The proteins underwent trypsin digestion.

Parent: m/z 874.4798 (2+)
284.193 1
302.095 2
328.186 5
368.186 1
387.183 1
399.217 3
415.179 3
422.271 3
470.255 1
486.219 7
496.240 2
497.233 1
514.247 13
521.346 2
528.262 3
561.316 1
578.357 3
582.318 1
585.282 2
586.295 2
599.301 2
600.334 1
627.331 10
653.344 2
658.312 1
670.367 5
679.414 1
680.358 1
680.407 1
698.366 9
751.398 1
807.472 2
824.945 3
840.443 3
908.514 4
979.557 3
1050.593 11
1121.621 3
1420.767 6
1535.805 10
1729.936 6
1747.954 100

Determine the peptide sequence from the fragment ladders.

The 2+ precursor at m/z 874.4798 corresponds to a neutral mass of 1746.945 Da.

Take water plus a proton (19.018) as the start and read the y series from the C-terminus:
y 422.271: +403.253 = a gap (residues unknown)
y 521.346: +99.075 = V
y 578.357: +57.011 = G
y 679.414: +101.057 = T
y 807.472: +128.058 = Q
y 908.514: +101.042 = T
y 979.557: +71.043 = A
y 1050.593: +71.036 = A
y 1121.621: +71.028 = A
y 1420.767: +299.146 = a gap consistent with L/I + W
y 1535.805: +115.038 = D
Remaining mass between the last y ion and MH+: 212.15 = a gap consistent with L/I + V

Reading the b ions from the N-terminus, with a proton (1.007) as the start:
b 328.186: +327.179 = a gap (residues unknown)
b 399.217: +71.031 = A
b 514.247: +115.030 = D
b 627.331: +113.084 = L/I
b 698.366: +71.035 = A
b 840.443: +142.077 = a gap consistent with A + A

These steps get as far as [212.15]DADLAAATQTGV[403.253], leaving the gaps open. I and L are not distinguished.

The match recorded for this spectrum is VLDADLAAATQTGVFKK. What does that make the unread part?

212.15 = VL (calculated 212.152)
403.253 = FKK (calculated 403.258)
The whole peptide comes to 1746.952 Da, against 1746.945 measured.

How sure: high
Peak annotations: 302.095 = internal DAD | 328.186 = b3 | 399.217 = b4 | 415.179 = internal LDAD | 422.271 = y3 | 496.240 = b5-H2O | 514.247 = b5 | 521.346 = y4 | 561.316 = y11++ | 578.357 = y5 | 627.331 = b6 | 679.414 = y6 | 680.358 = b7-H2O | 698.366 = b7 | 751.398 = b8-H2O | 807.472 = y7 | 824.945 = y16++ | 840.443 = b9 | 908.514 = y8 | 979.557 = y9 | 1050.593 = y10 | 1121.621 = y11 | 1420.767 = y14 | 1535.805 = y15 | 1747.954 = p